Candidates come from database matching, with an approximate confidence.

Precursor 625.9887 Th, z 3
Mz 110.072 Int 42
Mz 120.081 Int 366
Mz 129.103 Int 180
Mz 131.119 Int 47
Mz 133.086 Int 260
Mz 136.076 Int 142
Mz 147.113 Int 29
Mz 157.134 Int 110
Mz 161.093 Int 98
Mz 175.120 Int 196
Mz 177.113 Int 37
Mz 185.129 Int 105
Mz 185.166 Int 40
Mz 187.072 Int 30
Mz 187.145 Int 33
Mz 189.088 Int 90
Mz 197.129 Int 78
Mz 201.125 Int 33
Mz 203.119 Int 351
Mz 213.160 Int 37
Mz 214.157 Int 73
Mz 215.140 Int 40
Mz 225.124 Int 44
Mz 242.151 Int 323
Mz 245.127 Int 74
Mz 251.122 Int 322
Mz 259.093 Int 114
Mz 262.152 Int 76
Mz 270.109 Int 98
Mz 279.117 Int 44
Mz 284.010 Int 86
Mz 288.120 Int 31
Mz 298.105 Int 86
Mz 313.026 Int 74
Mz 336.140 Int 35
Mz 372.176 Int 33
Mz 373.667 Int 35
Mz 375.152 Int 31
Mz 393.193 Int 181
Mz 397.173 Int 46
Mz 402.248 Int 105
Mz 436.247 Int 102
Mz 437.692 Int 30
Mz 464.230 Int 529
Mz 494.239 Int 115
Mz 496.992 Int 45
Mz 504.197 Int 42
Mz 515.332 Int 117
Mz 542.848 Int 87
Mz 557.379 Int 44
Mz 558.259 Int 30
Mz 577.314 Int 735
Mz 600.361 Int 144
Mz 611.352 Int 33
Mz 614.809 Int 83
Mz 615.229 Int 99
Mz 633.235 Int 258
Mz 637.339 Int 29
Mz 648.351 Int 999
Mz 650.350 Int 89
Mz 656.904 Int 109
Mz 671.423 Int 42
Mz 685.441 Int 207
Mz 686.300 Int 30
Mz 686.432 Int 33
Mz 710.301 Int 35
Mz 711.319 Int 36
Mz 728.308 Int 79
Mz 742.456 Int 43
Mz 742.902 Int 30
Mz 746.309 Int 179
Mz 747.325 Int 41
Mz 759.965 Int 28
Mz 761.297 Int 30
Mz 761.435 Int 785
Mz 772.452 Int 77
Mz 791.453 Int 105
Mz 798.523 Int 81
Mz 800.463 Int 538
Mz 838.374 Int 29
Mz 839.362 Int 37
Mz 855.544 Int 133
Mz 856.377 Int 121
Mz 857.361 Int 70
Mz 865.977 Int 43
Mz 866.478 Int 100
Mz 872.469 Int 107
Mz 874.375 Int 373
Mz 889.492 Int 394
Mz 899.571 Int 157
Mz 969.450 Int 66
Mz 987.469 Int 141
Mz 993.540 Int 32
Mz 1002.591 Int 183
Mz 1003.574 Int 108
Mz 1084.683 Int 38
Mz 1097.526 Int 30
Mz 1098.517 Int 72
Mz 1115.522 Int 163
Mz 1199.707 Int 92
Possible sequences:
1) TSGEEELQLQLALAMSR	0.99
Modified residues: none
Chemical formula: C78H134N22O29S
Precursor error: +1.9 ppm
Intensity explained: 52%
Bond coverage: 13 of 16
Neutral mass: 1874.944 Da
Identified fragments: {"internal LA-CO": 157.134, "a2": 161.093, "y1": 175.120, "internal LA": 185.129, "internal GE": 187.072, "b2": 189.088, "internal LQ-CO": 214.157, "internal LQ": 242.151, "y2-NH3": 245.127, "internal EE": 259.093, "y2": 262.152, "internal EEL": 372.176, "b4": 375.152, "y3": 393.193, "y8-H2O++": 436.247, "y4": 464.230, "b5": 504.197, "y5": 577.314, "b6-H2O": 615.229, "b6": 633.235, "y6": 648.351, "b7-H2O": 728.308, "y13-NH3++": 742.902, "y7": 761.435, "b8-H2O": 856.377, "b8-NH3": 857.361, "y8-NH3": 872.469, "b8": 874.375, "y8": 889.492, "b9-H2O": 969.450, "b9": 987.469, "b10": 1115.522}

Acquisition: Taxonomy: Homo sapiens. Ions fragmented via HCD.